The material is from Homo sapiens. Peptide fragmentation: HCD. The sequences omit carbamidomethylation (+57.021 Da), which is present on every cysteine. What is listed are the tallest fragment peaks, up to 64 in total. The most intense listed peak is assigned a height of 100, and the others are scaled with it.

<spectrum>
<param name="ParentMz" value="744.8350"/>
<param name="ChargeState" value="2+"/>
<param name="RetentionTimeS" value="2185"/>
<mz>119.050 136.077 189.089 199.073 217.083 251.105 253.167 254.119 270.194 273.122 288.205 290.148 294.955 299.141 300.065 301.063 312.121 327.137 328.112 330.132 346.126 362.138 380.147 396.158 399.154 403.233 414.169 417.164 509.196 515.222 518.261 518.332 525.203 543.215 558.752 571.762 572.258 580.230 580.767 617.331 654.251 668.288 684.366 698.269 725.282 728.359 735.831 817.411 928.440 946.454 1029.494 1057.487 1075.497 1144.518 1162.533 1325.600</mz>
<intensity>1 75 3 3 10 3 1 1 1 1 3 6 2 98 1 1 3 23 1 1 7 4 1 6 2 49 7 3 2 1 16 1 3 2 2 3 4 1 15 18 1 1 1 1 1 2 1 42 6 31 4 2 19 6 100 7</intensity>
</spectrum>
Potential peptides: {"YYSEEAEVDLRD": "99%"}
Matched intensity: 92% | Protein match: THO complex subunit 5 (THOC5, Q13769) | Residues: 36-47 | Observed mass: 1487.655 Da
Explained peaks: 136.077 Y immonium, 189.089 int. SE-CO, 199.073 int. SE-H2O, 217.083 int. SE, 251.105 int. YS, 270.194 int. LR, 273.122 y2-NH3, 290.148 y2, 299.141 a2, 312.121 int. EEA-H2O, 327.137 b2, 330.132 int. EEA, 346.126 int. SEE, 362.138 int. YSE-H2O, 380.147 int. YSE, 396.158 b3-H2O, 403.233 y3, 414.169 b3, 417.164 int. SEEA, 518.261 y4, 525.203 b4-H2O, 543.215 b4, 617.331 y5, 654.251 b5-H2O, 725.282 b6-H2O, 728.359 y6-H2O, 735.831 precursor-H2O^2+, 817.411 y7, 928.440 y8-H2O, 946.454 y8, 1057.487 y9-H2O, 1075.497 y9, 1144.518 y10-H2O, 1162.533 y10, 1325.600 y11